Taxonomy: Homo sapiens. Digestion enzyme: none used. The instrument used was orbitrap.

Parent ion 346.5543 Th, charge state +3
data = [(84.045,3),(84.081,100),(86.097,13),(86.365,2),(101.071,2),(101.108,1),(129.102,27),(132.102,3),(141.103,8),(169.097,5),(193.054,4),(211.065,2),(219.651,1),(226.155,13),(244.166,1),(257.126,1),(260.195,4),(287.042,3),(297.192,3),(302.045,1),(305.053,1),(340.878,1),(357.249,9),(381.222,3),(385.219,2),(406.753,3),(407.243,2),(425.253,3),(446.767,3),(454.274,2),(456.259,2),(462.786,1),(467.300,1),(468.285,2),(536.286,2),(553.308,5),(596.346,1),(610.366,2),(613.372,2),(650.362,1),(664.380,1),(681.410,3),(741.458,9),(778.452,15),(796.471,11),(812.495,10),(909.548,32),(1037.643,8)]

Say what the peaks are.
132.10  y1 +L
260.20  y2 +K
357.25  y3 +P
613.37  y5 +QQ
741.46  y6 +K
812.50  y7 +A
406.75  y7^2
909.55  y8 +P
226.16  b2 +KP
297.19  b3 +A
681.41  b6 +KQQ
778.45  b7 +P
467.30  y4-H2O
468.29  y4-NH3
596.35  y5-NH3
446.77  y8-NH3^2
664.38  b6-NH3
381.22  b7-NH3^2
101.11  a1
340.88  precursor-NH3^3
1037.64  precursor
385.22  internal KQQ
425.25  internal PAKQ
456.26  internal AKQQ
553.31  internal PAKQQ
650.36  internal PAKQQP
84.05  Q-NH3 immonium
84.08  K-NH3 immonium
86.10  L/I immonium
101.07  Q immonium

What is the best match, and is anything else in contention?
#1 KPAKQQPKL (99%)

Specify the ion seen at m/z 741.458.
The peak at m/z 741.458 comes from y6, that is, the last 6 residues (KQQPKL), charge 1+.

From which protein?
YTH domain-containing family protein 2 (YTHDF2, Q9Y5A9), residues 245 to 253.

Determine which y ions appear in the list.
y1, y2, y3, y5, y6, y7 and y8.